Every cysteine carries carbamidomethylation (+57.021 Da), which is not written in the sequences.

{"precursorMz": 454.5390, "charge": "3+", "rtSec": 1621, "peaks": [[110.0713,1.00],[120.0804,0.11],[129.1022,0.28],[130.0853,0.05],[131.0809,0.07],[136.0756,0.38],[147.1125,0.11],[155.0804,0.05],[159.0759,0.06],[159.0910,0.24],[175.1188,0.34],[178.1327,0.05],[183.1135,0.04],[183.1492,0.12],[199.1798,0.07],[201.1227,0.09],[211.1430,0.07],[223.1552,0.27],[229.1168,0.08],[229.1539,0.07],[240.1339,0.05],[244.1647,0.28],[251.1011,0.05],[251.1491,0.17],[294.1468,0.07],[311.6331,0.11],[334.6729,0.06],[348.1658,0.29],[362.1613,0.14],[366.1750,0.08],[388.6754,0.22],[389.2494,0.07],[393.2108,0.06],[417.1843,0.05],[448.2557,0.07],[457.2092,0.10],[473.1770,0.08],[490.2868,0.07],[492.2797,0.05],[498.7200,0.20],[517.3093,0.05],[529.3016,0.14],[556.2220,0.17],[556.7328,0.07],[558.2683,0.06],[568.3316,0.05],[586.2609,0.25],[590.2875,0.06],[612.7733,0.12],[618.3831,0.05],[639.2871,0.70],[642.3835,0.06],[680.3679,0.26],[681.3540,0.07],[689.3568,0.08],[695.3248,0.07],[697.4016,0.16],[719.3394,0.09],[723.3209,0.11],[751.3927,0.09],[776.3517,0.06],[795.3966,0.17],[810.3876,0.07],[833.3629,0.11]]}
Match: HIDYGHWYDR - 65%; or HLDYGHWYDR - 35%
The I/L forms fit the peaks equally well.
Observed mass: 1360.595 Da
Peaks accounted for for the first candidate: imm. H 110.0713; imm. Y 136.0756; imm. W 159.0910; y(1) 175.1188; int ID-CO 201.1227; a(2) 223.1552; int ID 229.1168; b(2) 251.1491; y(4)-NH3²⁺ 311.6331; b(3)-H2O 348.1658; b(6)²⁺ 362.1613; b(3) 366.1750; y(5)²⁺ 388.6754; y(6)²⁺ 417.1843; int DYGH 473.1770; y(7)²⁺ 498.7200; y(8)²⁺ 556.2220; y(8)²⁺ isotope 556.7328; a(5) 558.2683; b(5) 586.2609; y(9)²⁺ 612.7733; y(4) 639.2871; a(6) 695.3248; b(6) 723.3209; y(5) 776.3517; y(6) 833.3629

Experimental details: Recorded for this sample: run type: standard; material: synthetic tryptic peptide pool. Acquired on Orbitrap Fusion ETD with HCD. The sample consists of synthetic peptides.